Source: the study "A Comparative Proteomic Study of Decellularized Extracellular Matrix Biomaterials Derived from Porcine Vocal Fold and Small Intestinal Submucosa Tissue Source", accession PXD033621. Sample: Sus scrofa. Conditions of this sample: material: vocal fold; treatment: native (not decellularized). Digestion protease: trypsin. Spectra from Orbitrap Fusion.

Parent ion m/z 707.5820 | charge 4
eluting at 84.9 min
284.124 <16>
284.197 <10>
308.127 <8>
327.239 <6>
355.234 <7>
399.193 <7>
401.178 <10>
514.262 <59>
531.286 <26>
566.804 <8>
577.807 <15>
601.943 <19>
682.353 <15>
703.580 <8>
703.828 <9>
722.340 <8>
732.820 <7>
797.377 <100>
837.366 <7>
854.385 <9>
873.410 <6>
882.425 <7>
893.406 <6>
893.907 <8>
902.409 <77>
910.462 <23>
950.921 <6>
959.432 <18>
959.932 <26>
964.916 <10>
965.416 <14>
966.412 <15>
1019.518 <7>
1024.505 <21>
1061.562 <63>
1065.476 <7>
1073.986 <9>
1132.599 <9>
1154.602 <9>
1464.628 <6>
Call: RDELPADLNPLEHDFVEDK[Carboxymethyl]EVC[Carboxymethyl]K
Match probability: 70%
Precursor neutral mass: 2826.299 Da
Assigned peaks:
| m/z | ion |
|---|---|
| 308.127 | y2 |
| 722.340 | y5 |
| 837.366 | y6 |
| 966.412 | y7 |
| 1065.476 | y8 |
| 1464.628 | y11 |
| 732.820 | y11(2+) |
| 902.409 | y14(2+) |
| 601.943 | y14(3+) |
| 959.432 | y15(2+) |
| 401.178 | b3 |
| 514.262 | b4 |
| 682.353 | b6 |
| 797.377 | b7 |
| 399.193 | b7(2+) |
| 910.462 | b8 |
| 1024.505 | b9 |
| 893.406 | y14-H2O(2+) |
| 950.921 | y15-NH3(2+) |
| 873.410 | b15-NH3(2+) |
| 284.124 | int(PAD) |
| 893.907 | y14-H2O(2+) iso1 |
| 959.932 | y15(2+) iso1 |